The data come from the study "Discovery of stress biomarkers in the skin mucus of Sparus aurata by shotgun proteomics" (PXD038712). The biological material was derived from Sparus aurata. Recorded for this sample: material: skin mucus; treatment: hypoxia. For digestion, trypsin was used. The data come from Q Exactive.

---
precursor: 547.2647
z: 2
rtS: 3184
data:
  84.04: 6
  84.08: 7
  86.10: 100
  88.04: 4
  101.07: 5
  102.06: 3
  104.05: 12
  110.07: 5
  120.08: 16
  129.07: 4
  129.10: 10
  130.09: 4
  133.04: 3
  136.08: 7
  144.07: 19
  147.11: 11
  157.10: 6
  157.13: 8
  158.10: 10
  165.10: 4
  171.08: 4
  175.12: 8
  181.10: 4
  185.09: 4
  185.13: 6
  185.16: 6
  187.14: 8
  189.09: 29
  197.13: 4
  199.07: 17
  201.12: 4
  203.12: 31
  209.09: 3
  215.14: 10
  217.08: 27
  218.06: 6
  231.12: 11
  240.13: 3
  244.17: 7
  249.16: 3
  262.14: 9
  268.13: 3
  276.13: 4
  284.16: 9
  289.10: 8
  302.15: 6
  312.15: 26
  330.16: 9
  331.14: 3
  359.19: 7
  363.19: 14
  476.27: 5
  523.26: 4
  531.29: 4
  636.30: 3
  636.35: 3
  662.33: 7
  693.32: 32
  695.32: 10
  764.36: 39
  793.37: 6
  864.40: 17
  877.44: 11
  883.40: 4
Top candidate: DTLAGC[Carbamidomethyl]LTDK
Confidence in the match: very high
Other candidates: none found
Matched intensity: 62%
Order not fixed by the main ion series: D1-T2
Annotated peaks:
  84.08 imm(K-NH3)
  86.10 imm(L/I)
  88.04 a1
  101.07 int AG-CO
  129.07 int AG
  129.10 y1-H2O
  130.09 y1-NH3
  133.04 imm(C(cam))
  147.11 y1
  157.13 int LA-CO
  185.13 int LA
  187.14 int TL-CO
  189.09 a2
  197.13 int TL-H2O
  199.07 b2-H2O
  215.14 int TL
  217.08 b2
  218.06 int GC[Carbamidomethyl]
  262.14 y2
  289.10 int AGC[Carbamidomethyl]
  312.15 b3-H2O
  330.16 b3
  331.14 int GC[Carbamidomethyl]L
  363.19 y3
  476.27 y4
  636.30 y5
  693.32 y6
  764.36 y7
  877.44 y8